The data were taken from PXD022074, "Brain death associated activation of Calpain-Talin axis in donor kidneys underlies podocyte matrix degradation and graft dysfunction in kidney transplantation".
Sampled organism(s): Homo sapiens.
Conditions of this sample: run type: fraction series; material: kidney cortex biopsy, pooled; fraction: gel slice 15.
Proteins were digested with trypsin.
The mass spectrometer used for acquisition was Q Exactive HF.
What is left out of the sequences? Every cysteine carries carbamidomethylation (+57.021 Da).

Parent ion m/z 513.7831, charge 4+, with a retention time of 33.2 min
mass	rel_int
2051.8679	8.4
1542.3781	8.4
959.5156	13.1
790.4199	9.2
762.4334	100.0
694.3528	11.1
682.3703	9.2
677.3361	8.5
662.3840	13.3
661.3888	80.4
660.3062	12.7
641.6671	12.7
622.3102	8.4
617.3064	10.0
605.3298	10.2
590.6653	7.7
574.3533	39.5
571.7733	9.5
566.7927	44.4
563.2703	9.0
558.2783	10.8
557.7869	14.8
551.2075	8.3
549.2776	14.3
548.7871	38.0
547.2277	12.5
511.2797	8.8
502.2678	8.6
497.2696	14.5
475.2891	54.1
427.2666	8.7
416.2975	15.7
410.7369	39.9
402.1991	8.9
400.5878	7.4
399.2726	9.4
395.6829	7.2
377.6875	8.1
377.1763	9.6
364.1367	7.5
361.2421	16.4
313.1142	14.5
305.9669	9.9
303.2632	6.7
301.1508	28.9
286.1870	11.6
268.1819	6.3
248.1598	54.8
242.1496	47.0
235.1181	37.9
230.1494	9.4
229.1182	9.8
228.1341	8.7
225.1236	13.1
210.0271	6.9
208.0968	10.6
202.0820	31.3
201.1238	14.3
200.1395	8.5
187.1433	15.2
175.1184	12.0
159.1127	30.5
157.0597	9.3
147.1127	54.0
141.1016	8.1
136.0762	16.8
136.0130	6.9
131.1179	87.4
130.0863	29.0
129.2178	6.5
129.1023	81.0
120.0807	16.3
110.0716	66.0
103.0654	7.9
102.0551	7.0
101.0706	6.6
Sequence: LQSNPHLKEGSVTSVNLTK, probability 99%
Mods: none; Explained intensity: 47%; Cleavages seen: 10 of 18; Organism: Homo sapiens; Observed mass: 2051.103 Da; Order not fixed by the main ion series: L1-Q2, S3-H6, K8-V12
Marked peaks: y7 at 762.43, y1-H2O at 129.10, y6 at 661.39, imm. H at 110.07, y2 at 248.16, y4 at 475.29, y1 at 147.11, b2 at 242.15, y5 at 574.35, y1-NH3 at 130.09, int(SVN) at 301.15, y3 at 361.24, b2-NH3 at 225.12, b6-NH3 at 660.31, y2-H2O at 230.15, b7 at 790.42, int(KEGS) at 402.20, b6 at 677.34, imm. E at 102.06, imm. Q at 101.07